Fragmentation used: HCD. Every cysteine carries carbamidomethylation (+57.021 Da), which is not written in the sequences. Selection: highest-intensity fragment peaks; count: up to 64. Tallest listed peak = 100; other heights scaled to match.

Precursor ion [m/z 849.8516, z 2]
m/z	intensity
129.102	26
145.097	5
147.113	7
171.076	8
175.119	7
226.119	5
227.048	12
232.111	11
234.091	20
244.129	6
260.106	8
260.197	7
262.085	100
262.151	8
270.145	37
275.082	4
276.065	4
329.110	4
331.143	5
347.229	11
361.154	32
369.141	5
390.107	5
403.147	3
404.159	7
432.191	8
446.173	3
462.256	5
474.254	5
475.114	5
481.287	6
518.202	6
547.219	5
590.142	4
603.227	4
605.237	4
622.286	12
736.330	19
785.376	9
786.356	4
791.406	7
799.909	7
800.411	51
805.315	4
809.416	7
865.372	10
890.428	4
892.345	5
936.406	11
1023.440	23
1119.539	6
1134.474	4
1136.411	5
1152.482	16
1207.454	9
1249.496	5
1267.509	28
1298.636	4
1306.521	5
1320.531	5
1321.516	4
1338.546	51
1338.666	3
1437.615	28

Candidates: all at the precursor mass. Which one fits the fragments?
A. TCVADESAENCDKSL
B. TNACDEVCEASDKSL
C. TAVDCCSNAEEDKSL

A.

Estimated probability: 99%
Matched peaks: 232.111: internal CV-28, 234.091: a2, 244.129: internal DK, 260.106: internal CV, 262.085: b2, 275.082: internal NC, 276.065: internal CD, 331.143: internal CVA, 347.229: y3, 361.154: b3, 390.107: internal NCD, 403.147: internal ADES, 404.159: internal CDK, 432.191: b4, 446.173: internal CVAD, 462.256: y4, 518.202: internal NCDK, 547.219: b5, 622.286: y5, 736.330: y6, 865.372: y7, 936.406: y8, 1023.440: y9, 1134.474: y10-18, 1152.482: y10, 1249.496: y11-18, 1267.509: y11, 1320.531: y12-18, 1321.516: y12-17, 1338.546: y12, 1437.615: y13